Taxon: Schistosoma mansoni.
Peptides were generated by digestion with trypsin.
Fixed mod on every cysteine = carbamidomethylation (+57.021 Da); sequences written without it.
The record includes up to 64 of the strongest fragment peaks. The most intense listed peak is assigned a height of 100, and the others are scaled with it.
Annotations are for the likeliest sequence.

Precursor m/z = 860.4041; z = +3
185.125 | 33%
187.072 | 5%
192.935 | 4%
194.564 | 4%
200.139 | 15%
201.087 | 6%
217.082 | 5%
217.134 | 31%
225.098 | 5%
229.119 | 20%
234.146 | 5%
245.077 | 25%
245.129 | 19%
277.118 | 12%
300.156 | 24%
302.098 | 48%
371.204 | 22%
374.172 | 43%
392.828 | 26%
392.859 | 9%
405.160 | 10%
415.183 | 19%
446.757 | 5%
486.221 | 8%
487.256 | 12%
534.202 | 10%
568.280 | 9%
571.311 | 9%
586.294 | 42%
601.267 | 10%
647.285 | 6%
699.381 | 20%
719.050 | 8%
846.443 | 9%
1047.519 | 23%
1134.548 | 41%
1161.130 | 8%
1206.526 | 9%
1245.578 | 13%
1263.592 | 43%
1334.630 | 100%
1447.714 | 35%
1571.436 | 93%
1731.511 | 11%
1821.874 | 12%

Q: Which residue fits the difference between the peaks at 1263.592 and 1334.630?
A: The residue matching the gap of 71.038 is alanine (A), residue mass 71.037.

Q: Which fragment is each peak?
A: y2 at 234.146, y3 at 371.204, y5 at 586.294, y6 at 699.381, y7 at 846.443, y9 at 1047.519, y10 at 1134.548, y11 at 1263.592, y12 at 1334.630, y13 at 1447.714, b2 at 185.125, b3 at 300.156, b5 at 486.221, b11 at 1245.578, y5-H2O at 568.280, internal-EG at 187.072, internal-AE at 201.087, internal-ES at 217.082, internal-PF-CO at 217.134, internal-HS at 225.098, internal-LD at 229.119, internal-DE at 245.077, internal-PF at 245.129, internal-FE at 277.118, internal-DEG at 302.098, internal-PFE at 374.172, internal-CPF at 405.160, internal-LDEG at 415.183, internal-PFEL at 487.256, internal-CPFE at 534.202

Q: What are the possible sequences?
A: ALDEGLCPFELAESNSFISQHSK, 0.99

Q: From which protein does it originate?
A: Cytosolic Fe-S cluster assembly factor NUBP1 homolog (A0A5K4F7V1), residues 316 to 338.